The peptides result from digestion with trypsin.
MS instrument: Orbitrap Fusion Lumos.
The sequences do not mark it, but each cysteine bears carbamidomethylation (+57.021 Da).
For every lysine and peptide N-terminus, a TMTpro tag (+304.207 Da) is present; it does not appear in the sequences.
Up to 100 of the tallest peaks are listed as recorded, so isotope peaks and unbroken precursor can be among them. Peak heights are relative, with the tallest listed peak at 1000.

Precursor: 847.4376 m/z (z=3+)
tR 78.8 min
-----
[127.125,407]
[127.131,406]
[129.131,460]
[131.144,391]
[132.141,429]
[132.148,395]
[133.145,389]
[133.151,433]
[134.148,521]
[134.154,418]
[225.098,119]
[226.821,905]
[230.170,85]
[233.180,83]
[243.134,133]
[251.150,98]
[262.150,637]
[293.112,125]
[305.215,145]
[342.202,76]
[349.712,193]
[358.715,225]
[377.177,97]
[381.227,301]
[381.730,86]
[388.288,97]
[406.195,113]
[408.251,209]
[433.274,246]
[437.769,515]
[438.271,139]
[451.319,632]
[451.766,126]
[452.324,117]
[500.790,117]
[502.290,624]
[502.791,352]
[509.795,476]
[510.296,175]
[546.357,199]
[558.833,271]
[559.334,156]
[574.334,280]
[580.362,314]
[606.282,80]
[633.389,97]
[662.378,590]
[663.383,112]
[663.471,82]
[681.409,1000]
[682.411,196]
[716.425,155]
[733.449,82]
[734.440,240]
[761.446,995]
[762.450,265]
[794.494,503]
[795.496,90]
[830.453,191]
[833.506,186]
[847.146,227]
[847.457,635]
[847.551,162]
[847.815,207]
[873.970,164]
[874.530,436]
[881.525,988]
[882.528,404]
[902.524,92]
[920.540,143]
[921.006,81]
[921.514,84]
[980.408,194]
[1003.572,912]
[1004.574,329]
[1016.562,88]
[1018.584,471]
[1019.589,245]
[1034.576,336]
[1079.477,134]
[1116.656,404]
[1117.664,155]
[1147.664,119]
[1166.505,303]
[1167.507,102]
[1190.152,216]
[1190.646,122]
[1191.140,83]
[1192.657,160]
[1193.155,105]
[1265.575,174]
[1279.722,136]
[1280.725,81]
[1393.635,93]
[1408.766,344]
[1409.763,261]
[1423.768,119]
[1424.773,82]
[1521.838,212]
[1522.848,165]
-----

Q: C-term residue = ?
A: R, that is, arginine.

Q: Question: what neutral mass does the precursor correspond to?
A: 2539.291 Da, i.e. (m/z − 1.00728) × 3.

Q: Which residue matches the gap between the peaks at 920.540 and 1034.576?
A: A difference of 114.036 is observed; it matches asparagine (N), residue mass 114.043.

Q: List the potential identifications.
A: LQSTVSNIQVSVENMSAAN[+0.9840]SR
Estimated probability: 98%

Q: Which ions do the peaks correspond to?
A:
mz,ion
262.150,y2
377.177,y3
606.282,y6
980.408,y9
1079.477,y10
1166.505,y11
1265.575,y12
1393.635,y13
546.357,b2
633.389,b3
734.440,b4
833.506,b5
920.540,b6
1034.576,b7
1147.664,b8
716.425,b4-H2O
902.524,b6-H2O
1016.562,b7-H2O
305.215,tag ion
127.125,tag reporter
127.131,tag reporter
129.131,tag reporter
131.144,tag reporter
132.141,tag reporter
132.148,tag reporter
133.145,tag reporter
133.151,tag reporter
134.148,tag reporter
134.154,tag reporter
1167.507,y11 M+1

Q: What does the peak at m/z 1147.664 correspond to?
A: What appears at m/z 1147.664 is b8, namely the first 8 residues (LQSTVSNI), charge 1+.

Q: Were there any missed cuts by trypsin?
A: Missed cleavages: none.